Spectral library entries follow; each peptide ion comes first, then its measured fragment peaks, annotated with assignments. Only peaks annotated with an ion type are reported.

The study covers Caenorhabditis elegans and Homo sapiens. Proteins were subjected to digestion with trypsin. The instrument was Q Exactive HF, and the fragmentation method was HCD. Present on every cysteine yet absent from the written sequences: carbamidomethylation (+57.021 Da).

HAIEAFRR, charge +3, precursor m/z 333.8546
84.045/13 (immonium E-H2O)
86.097/59 (immonium L/I)
102.055/15 (immonium E)
110.072/100 (immonium H)
112.087/10 (immonium R-NH3)
120.081/21 (immonium F)
158.092/4 (y1-NH3)
175.119/42 (y1)
181.110/11 (a2)
209.104/15 (b2)
275.168/24 (y4++)
304.175/5 (b3-H2O)
322.187/4 (b3)
396.230/12 (y6++)
431.749/34 (y7++)
461.263/5 (y3-NH3)
532.300/6 (y4-NH3)
661.343/8 (y5-NH3)
Confidence: 0.99

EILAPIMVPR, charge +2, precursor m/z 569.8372
84.045/7 (immonium E-H2O)
86.097/100 (immonium L/I)
102.055/8 (a1)
104.053/3 (immonium M)
112.087/4 (immonium R-NH3)
141.102/6 (internal-AP-CO)
157.133/6 (internal-LA-CO)
169.097/6 (internal-AP)
169.134/7 (internal-VP-CO)
175.119/13 (y1)
183.149/41 (internal-PI-CO)
185.128/5 (internal-LA)
197.129/15 (internal-VP)
199.181/6 (internal-IL-CO)
211.144/23 (internal-PI)
215.139/68 (a2)
225.123/8 (b2-H2O)
227.176/6 (internal-IL)
243.134/45 (b2)
255.145/9 (y2-NH3)
272.171/12 (y2)
282.182/3 (internal-LAP)
338.207/19 (b3-H2O)
342.184/13 (internal-PIM)
356.219/13 (b3)
356.712/20 (y6++)
371.240/6 (y3)
441.252/4 (internal-PIMV)
502.281/22 (y4)
615.366/11 (y5)
712.419/90 (y6)
783.458/22 (y7)
896.540/26 (y8)
Confidence: 0.99

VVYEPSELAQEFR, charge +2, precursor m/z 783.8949
136.076/46 (immonium Y)
158.092/2 (y1-NH3)
167.082/2 (internal-PS-H2O)
171.149/49 (a2)
175.119/7 (y1)
185.092/5 (internal-PS)
199.144/49 (b2)
217.082/3 (internal-SE)
235.144/3 (internal-VY-CO)
263.140/6 (internal-VY)
265.119/18 (internal-YE-CO)
293.113/22 (internal-YE)
296.124/4 (internal-EPS-H2O)
314.134/7 (internal-EPS)
322.187/11 (y2)
362.207/14 (b3)
392.182/4 (internal-VYE)
427.219/4 (internal-PSEL)
451.229/4 (y3)
463.256/2 (a4)
491.250/4 (b4)
498.254/3 (internal-PSELA)
538.772/23 (y9++)
579.289/7 (y4)
626.316/2 (internal-PSELAQ)
650.328/16 (y5)
763.410/12 (y6)
892.455/7 (y7)
979.488/14 (y8)
1058.524/3 (y9-H2O)
1059.511/3 (y9-NH3)
1076.538/100 (y9)
1187.570/3 (y10-H2O)
1205.580/14 (y10)
1368.645/26 (y11)
Confidence: 0.99

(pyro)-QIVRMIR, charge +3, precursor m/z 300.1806
72.081/58 (immonium V)
84.045/9 (a1)
86.097/52 (immonium L/I)
112.087/9 (immonium R-NH3)
158.093/3 (y1-NH3)
175.119/27 (y1)
192.452/5 (y4+++)
197.129/26 (a2)
225.124/3 (b2)
279.661/17 (y4-NH3++)
288.174/100 (y4++)
288.201/4 (y2)
337.708/14 (y5++)
419.239/5 (y3)
Confidence: 0.90

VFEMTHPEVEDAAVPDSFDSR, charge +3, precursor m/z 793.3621
175.119/27 (y1)
197.128/13 (internal-VP)
213.087/12 (internal-PD)
219.150/17 (a2)
247.143/9 (b2)
262.151/39 (y2)
373.167/16 (b6++)
412.181/17 (y7++)
611.279/35 (y5)
657.790/13 (b11++)
726.305/14 (y6)
727.318/10 (b6-H2O)
745.339/9 (b6)
787.690/10 (parent-NH3+++)
808.368/66 (y15-H2O++)
823.359/97 (y7)
922.424/9 (y8)
953.414/10 (b8-H2O)
971.435/100 (b8)
1385.610/9 (b12)
1456.642/22 (b13)
Confidence: 0.99